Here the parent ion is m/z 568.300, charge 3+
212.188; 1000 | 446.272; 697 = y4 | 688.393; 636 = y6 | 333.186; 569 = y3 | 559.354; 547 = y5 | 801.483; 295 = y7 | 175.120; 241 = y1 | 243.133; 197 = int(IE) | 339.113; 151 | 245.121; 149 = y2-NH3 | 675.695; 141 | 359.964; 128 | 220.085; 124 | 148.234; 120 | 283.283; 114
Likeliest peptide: GLGTDEDTLIEILASR (strong, 90%)
Chemical formula: C72H123N19O28
Calculated mass: 1701.8785 Da
Backbone bonds with an ion: 6 of 15
Protein: Annexin A1 (ANXA1, P04083)
Residues: 129-144
Species: Homo sapiens

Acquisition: Source species: Homo sapiens. Recorded for this sample: material: cells; extract: streptavidin pull-down of biotinylated proteins. The proteins were cleaved with trypsin. The instrument was Q Exactive HF. The peak lists were processed by MaxQuant, which moves fragments of known charge to their 1+ m/z.